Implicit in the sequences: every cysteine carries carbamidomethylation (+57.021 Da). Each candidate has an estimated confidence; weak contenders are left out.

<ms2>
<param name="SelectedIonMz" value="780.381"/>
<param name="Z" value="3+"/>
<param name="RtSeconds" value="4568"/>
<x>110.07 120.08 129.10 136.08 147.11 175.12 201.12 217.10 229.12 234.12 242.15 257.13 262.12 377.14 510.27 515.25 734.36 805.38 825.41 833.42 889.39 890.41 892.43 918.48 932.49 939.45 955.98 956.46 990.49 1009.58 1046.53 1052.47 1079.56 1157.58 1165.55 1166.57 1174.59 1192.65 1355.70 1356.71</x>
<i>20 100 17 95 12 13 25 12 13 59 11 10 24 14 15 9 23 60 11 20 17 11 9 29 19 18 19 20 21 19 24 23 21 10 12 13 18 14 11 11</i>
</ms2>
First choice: ILQM[+15.9949]EEEYIQQICEDIIR [probable]
PTMs: oxidation on M4 | Chemical formula: C100H163N25O35S2 | Calculated monoisotopic mass: 2338.1185 Da | Cleavages seen: 7 of 17 | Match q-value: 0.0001 | Neutral mass: 2338.121 Da | Residues whose order the peaks leave open: I1-E7, C13-I17
Peak labels:
175.12,y1
805.38,y6
918.48,y7
1046.53,y8
1174.59,y9
889.39,b7
1052.47,b8
1165.55,b9
515.25,y8-NH3^2
1157.58,y9-NH3
136.08,Imm-Y

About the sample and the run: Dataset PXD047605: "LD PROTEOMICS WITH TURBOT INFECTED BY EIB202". Origin (species): Scophthalmus maximus. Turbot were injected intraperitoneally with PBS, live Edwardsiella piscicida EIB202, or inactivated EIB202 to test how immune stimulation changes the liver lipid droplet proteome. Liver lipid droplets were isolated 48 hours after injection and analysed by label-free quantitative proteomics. Recorded for this sample: material: liver lipid droplets; time: 48 hours post-injection; treatment: PBS injection (control). Protein digestion was performed with trypsin. Instrument = Q Exactive HF; fragmentation = HCD.